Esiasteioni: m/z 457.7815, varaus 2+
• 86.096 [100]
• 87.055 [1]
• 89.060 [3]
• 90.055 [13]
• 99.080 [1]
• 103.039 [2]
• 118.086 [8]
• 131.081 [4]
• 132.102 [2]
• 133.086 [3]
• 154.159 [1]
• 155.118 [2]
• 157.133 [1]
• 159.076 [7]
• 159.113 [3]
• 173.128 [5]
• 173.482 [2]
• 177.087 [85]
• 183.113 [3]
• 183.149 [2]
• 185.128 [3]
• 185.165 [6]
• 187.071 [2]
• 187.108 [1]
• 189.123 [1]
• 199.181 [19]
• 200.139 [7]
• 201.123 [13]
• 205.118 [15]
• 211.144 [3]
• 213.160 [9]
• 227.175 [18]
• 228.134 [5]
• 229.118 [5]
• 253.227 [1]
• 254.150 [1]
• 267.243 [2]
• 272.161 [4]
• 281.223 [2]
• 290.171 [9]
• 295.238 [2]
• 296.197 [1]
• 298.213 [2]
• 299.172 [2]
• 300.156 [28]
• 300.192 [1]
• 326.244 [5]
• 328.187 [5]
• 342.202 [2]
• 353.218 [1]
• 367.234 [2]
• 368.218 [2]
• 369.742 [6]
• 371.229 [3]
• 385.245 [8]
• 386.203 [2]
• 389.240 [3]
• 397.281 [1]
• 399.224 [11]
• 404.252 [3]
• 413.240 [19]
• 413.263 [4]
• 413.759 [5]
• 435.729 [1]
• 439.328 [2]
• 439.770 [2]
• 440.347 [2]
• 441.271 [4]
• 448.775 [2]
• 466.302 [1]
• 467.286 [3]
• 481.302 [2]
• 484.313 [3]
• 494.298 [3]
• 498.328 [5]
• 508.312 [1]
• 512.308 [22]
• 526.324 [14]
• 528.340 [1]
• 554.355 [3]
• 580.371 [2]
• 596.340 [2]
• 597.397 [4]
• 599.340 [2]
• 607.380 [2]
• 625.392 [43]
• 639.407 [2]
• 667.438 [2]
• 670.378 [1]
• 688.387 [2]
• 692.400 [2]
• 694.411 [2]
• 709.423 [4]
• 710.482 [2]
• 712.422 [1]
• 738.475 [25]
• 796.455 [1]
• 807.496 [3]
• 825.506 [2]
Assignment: ILADIVISA - high
Mods: none
Chemical formula: C42H75N9O13
Precursor mass error: +0.0 ppm
Intensity explained: 75%
Species: Homo sapiens
Residues whose order the peaks leave open: none
Annotation:
ion	m/z
imm(L/I)	86.096
y2+	177.087
b6+	625.392
int LAD	300.156
b7+	738.475
b4+	413.240
a2+	199.181
b2+	227.175
b5+	526.324
int IS	201.123
y1+	90.055
int ADIV	399.224
y3+	290.171
int IV	213.160
a4+	385.245
y2-H2O+	159.076
int IV-CO	185.165
a5+	498.328
int IS-CO	173.128
int DIV	328.187
int DI	229.118
int IVI	326.244
a6+	597.397
y3-H2O+	272.161
int DIVI	441.271
y5-H2O+	484.313
int LA	185.128
int IS-H2O	183.113
b8-H2O+	807.496
y4+	389.240
y4-H2O+	371.229
b3+	298.213
y6-H2O+	599.340
a7+	710.482
y7+	688.387
b8+	825.506
b6-H2O+	607.380
prec-H2O++	448.775
int AD	187.071
int LA-CO	157.133
int VIS	300.192
b5-H2O+	508.312
y7-H2O+	670.378
Likely also present: NLASPLLSV/2 at m/z 457.27, with y1+ 118.086, y2+ 205.118, b2+ 228.134, b3+ 299.172, b4+ 386.203, y5+ 528.340, b6+ 596.340, b7+ 709.423, b8+ 796.455

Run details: organism=Homo sapiens. The sample: run type: fraction series; strain: SK-N-MC expressing HLA-A*02:01; material: cells; health: Ewing sarcoma; treatment: interferon gamma; dose: 100 IU/mL; time: 24 h; extract: HLA class I peptides (bb7.2 immunoprecipitation); fraction: 7. Enzyme field: none; sample not digested. Instrument = Orbitrap Fusion; fragmentation = HCD.